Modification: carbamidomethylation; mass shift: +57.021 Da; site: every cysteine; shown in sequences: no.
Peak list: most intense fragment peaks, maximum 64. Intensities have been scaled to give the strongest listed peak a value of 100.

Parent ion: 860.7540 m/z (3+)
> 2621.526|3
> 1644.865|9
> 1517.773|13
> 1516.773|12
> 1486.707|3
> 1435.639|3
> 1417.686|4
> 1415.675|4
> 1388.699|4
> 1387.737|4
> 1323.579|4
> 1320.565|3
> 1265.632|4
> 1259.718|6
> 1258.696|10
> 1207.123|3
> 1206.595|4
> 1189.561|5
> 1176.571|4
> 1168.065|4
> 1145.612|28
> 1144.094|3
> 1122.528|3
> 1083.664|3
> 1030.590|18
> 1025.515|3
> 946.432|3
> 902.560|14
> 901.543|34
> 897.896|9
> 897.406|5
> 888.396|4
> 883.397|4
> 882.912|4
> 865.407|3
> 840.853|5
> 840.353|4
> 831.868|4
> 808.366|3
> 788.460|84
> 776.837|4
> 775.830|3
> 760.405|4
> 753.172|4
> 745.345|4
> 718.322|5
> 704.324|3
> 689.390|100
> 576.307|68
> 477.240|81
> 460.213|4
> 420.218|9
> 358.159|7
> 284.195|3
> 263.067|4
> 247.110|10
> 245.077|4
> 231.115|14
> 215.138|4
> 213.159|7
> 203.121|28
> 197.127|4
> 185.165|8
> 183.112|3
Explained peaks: IV-CO internal 185.165 | a(2) 203.121 | IV internal 213.159 | b(2) 231.115 | ED internal 245.077 | DM(ox) internal 263.067 | EID internal 358.159 | y(4) 420.218 | y(5)-NH3 460.213 | y(5) 477.240 | y(6) 576.307 | y(7) 689.390 | b(12)(2+) 718.322 | b(13)(2+) 775.830 | y(8) 788.460 | b(14)(2+) 840.353 | b(14)(2+) isotope 840.853 | y(9) 901.543 | b(16)(2+) 946.432 | y(10) 1030.590 | y(11) 1145.612 | y(12) 1258.696 | y(13) 1387.737 | b(12) 1435.639 | y(14) 1516.773 | y(14) isotope 1517.773 | y(15) 1644.865
Putative peptide: VMEDADM(ox)KKEEIDEIVLVGGSTR [70%] / VM(ox)EDADMKKEEIDEIVLVGGSTR [30%]

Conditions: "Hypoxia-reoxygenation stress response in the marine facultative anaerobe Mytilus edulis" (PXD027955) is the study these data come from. Sample origin: Mytilus edulis. Sample conditions: material: digestive gland mitochondria; extract: phosphoprotein enrichment; treatment: normoxic control. Peptides were generated by digestion with trypsin. The experiment used Q Exactive as its mass spectrometer.